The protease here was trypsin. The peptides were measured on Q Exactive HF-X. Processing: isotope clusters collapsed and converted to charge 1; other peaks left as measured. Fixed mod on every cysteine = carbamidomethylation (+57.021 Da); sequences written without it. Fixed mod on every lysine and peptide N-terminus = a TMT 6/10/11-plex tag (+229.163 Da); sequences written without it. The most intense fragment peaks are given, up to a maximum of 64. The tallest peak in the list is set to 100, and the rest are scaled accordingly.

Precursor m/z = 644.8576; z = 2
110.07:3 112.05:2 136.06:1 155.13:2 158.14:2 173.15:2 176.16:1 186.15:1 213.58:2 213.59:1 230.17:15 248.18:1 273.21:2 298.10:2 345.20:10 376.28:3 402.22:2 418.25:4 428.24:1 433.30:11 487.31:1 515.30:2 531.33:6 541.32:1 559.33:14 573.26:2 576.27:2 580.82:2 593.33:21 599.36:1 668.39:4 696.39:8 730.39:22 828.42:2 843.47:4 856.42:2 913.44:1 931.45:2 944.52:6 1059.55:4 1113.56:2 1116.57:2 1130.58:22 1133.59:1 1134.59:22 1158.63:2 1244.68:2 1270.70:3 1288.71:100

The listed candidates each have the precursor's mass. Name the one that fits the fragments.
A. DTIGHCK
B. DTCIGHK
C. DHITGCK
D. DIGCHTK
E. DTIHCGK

DTIHCGK, option E. The b and y ions that match come to 7 for A, 5 for B, 6 for C, 5 for D and 11 for E.

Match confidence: confident
Assignments: 376.28 is y1, 433.30 is y2, 593.33 is y3, 730.39 is y4, 843.47 is y5, 944.52 is y6, 345.20 is b1, 559.33 is b3, 696.39 is b4, 856.42 is b5, 913.44 is b6, 428.24 is b2-H2O, 541.32 is b3-H2O, 418.25 is a2, 531.33 is a3, 668.39 is a4, 828.42 is a5, 1288.71 is parent, 110.07 is immonium H, 230.17 is intact tag